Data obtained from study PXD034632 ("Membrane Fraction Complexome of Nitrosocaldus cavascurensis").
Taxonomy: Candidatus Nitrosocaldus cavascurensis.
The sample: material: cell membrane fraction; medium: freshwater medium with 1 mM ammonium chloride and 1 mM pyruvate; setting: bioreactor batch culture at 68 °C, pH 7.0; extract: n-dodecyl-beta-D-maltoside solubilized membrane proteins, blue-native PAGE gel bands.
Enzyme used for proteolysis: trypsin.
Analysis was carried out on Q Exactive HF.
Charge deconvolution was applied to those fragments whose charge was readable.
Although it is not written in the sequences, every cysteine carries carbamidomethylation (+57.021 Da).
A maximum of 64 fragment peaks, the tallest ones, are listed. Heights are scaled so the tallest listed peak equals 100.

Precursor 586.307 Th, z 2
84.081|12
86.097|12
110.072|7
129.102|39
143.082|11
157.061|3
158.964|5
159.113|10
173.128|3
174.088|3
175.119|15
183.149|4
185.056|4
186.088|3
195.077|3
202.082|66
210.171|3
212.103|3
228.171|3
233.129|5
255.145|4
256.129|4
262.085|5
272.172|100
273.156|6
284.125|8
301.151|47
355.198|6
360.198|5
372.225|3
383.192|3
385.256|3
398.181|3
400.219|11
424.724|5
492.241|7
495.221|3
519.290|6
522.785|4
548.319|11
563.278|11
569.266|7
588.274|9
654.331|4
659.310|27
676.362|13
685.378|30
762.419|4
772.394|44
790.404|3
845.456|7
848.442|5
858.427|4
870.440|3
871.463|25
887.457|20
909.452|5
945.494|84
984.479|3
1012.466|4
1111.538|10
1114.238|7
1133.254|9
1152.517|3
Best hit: SNVVIASNDPR
Posterior probability: 99%
Modified residues: none | Elemental formula: C48H82N16O18 | Theoretical neutral mass: 1170.5993 Da | Cleavages seen: 7 of 10 | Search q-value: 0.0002 | Source protein: Threonyl/alanyl tRNA synthetase SAD domain-containing protein (NCAV_0745, A0A2K5AQI7)
Assignments:
175.119  y1
272.172  y2
588.274  y5
659.310  y6
772.394  y7
871.463  y8
202.082  b2
301.151  b3
400.219  b4
255.145  y2-NH3
185.056  b2-NH3
284.125  b3-NH3
383.192  b4-NH3
174.088  a2
273.156  a3
372.225  a4
86.097  immonium L/I